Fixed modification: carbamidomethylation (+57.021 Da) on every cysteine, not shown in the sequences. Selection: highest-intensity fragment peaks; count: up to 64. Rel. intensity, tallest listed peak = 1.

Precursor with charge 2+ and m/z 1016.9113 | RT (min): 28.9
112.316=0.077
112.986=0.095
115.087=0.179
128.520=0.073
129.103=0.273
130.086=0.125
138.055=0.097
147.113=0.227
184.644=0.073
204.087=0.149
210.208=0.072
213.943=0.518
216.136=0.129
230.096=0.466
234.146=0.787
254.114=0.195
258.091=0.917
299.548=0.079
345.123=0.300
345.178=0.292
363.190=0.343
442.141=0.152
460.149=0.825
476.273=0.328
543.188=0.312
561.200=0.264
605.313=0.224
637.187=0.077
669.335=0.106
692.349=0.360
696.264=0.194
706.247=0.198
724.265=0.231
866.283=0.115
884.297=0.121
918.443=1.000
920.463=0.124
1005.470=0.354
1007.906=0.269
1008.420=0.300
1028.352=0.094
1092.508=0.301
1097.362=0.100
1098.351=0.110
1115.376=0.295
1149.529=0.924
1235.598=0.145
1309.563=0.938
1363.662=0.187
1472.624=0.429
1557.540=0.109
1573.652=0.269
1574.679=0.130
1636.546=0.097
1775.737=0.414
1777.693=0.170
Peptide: PCSDTYCGSSPESEIESK - high
Modifications: only the fixed ones | Mass error: +2.1 ppm | Bonds covered: 15 of 17 | Protein: Carboxypeptidase B (cpb1, F1QJN9) | Position in protein: 266-283 | Termini: one end was not made by the enzyme | Order not fixed by the main ion series: P1-C2, P11-E12
Peak labels:
| m/z | ion |
|---|---|
| 129.103 | y1-18 |
| 130.086 | y1-17 |
| 147.113 | y1 |
| 216.136 | y2-18 |
| 230.096 | a2 |
| 234.146 | y2 |
| 258.091 | b2 |
| 345.123 | b3 |
| 345.178 | y3-18 |
| 363.190 | y3 |
| 442.141 | b4-18 |
| 460.149 | b4 |
| 476.273 | y4 |
| 543.188 | b5-18 |
| 561.200 | b5 |
| 605.313 | y5 |
| 692.349 | y6 |
| 696.264 | a6 |
| 706.247 | b6-18 |
| 724.265 | b6 |
| 866.283 | b7-18 |
| 884.297 | b7 |
| 918.443 | y8 |
| 1005.470 | y9 |
| 1007.906 | precursor-18^2 |
| 1028.352 | b9 |
| 1092.508 | y10 |
| 1097.362 | b10-18 |
| 1115.376 | b10 |
| 1149.529 | y11 |
| 1309.563 | y12 |
| 1472.624 | y13 |
| 1557.540 | b14 |
| 1573.652 | y14 |
| 1775.737 | y16 |

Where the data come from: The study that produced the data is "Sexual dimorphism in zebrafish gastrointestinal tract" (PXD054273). Origin (species): Danio rerio. Proteins were digested with trypsin. Setup: Q Exactive HF, HCD.